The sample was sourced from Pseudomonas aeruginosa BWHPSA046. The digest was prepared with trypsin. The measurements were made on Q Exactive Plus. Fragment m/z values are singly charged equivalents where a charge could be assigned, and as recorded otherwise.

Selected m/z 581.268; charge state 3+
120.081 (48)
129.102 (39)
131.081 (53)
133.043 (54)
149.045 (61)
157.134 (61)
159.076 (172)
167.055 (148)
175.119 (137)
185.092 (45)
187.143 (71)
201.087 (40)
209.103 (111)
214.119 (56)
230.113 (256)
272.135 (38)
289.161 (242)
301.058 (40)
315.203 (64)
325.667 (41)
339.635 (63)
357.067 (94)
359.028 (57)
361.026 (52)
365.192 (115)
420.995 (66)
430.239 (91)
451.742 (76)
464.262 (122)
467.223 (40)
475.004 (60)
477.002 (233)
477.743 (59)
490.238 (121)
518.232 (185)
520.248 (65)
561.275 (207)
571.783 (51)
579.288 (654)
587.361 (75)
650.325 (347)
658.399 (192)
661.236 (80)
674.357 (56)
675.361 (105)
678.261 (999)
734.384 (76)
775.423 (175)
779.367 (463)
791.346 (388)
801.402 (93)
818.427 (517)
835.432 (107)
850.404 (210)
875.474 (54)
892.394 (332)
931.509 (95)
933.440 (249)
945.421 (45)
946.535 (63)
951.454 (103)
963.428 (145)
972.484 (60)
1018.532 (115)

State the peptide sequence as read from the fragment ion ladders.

Precursor m/z 581.268, charge 3+, neutral mass 1740.782 Da.

y series read C-terminus first; origin at water plus a proton (19.018):
y1 175.119: +156.101 = R
y2 289.161: +114.042 = N
y4 518.232: +229.071 = a mass that would fit D + N
y5 678.261: +160.029 = C(+57.02)
y6 791.346: +113.085 = L/I
y7 892.394: +101.048 = T
y8 963.428: +71.034 = A
Remainder from the last y ion to MH+: 778.36 = a gap, not read here

b series, N-terminal end first, starting from the mass of a proton (1.007):
b2 209.103: +208.096 = a mass that would fit A + H
b ion 365.192: +156.089 = a mass that would fit R, or G + V
b ion 464.262: +99.070 = V
b ion 579.288: +115.026 = D
b ion 650.325: +71.037 = A
b ion 779.367: +129.042 = E
b ion 850.404: +71.037 = A
b ion 951.454: +101.050 = T

Combined: {208.096}{156.089}VDAEATLC[Carbamidomethyl]{229.071}NR. These steps give only the mass of each gap. Each L may be isoleucine.

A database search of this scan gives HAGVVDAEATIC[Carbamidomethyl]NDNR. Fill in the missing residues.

HA weighs 208.096, for the gap of 208.096.
GV weighs 156.090, for the gap of 156.089.
ND weighs 229.070, for the gap of 229.071.
Total: 1740.785 Da calculated, 1740.782 Da from the precursor.

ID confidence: firm
Peak annotations:
133.043,imm. C(cam)
175.119,y1
201.087,internal AE
209.103,b2
272.135,y2-17
289.161,y2
325.667,b7^2+
339.635,y5^2+
365.192,b4
464.262,b5
467.223,b10-18^2+
518.232,y4
561.275,b6-18
579.288,b6
650.325,b7
661.236,y5-17
678.261,y5
779.367,b8
791.346,y6
850.404,b9
892.394,y7
933.440,b10-18
945.421,y8-18
951.454,b10
963.428,y8